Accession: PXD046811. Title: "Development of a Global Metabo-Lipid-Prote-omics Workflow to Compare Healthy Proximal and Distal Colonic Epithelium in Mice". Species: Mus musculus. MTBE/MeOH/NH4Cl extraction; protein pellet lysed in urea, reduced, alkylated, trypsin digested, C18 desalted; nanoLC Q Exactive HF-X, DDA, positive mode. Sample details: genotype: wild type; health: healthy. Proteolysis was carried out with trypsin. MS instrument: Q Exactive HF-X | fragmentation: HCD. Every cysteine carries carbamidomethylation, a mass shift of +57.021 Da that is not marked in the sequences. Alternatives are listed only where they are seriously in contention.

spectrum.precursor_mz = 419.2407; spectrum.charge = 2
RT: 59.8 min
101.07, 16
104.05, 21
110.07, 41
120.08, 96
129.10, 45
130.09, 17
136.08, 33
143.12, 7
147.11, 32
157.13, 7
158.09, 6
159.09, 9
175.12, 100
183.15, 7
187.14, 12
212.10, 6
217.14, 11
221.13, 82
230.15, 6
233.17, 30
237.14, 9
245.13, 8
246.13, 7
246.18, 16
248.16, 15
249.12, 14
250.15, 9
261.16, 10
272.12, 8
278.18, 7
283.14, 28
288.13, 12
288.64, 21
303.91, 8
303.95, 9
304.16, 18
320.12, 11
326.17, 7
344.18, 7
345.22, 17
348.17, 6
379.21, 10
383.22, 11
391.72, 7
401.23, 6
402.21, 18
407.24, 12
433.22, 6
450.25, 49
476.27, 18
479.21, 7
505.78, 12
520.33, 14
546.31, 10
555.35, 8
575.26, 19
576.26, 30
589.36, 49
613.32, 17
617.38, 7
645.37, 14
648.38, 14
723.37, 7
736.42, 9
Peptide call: TFLTEVK [99%]
Modified residues: none | Formula: C39H64N8O12 | Theoretical neutral mass: 836.4644 Da | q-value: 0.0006 | Order taken from the database: T4-E5
Marked peaks:
120.08  imm(F)
221.13  a2
589.36  y5
129.10  y1-H2O
147.11  y1
476.27  y4
130.09  y1-NH3
246.18  y2
249.12  b2
736.42  y6
344.18  int. LTE
326.17  int. LTE-H2O